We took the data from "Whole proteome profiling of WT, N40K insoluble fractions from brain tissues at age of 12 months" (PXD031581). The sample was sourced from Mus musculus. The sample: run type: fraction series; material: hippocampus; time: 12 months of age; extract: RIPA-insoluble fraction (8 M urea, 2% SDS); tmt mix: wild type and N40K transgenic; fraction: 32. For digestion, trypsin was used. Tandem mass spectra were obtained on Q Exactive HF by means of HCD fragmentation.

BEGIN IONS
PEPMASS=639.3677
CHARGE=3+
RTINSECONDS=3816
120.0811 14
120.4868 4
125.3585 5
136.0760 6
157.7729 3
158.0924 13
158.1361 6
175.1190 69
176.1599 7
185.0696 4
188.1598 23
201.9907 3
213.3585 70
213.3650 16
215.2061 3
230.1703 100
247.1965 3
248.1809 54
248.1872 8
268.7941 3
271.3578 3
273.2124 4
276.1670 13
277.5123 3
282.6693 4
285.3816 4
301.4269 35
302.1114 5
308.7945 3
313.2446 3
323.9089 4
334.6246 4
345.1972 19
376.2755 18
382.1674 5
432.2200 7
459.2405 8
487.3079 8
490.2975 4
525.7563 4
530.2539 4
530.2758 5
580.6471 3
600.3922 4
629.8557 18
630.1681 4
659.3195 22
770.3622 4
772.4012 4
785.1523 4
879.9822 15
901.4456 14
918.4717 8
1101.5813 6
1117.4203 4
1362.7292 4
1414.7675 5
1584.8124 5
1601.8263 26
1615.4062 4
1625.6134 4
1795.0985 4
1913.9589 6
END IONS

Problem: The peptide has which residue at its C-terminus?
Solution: Arginine [R].

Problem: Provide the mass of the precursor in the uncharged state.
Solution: It is 1915.081 Da, since (m/z − 1.00728) × 3 gives that value.

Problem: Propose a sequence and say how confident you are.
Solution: [TMT6plex]-DNAELEK[TMT6plex]LIQER
Probability correct: 99%

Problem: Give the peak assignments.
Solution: cleaved tag (230.1703), y1+ (175.1190), b4+ (659.3195), b1+ (345.1972), b7++ (629.8557), b6+ (901.4456), y1-NH3+ (158.0924), b2+ (459.2405), y3+ (432.2200), b3+ (530.2758), b5+ (772.4012), int(LEK[TMT6plex]) (600.3922)

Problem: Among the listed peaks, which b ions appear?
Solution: b1, b2, b3, b4, b5, b6 and b7.

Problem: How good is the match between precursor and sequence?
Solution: Calculated m/z 639.3666 implies an error of +1.7 ppm.

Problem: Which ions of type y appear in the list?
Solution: y1 and y3.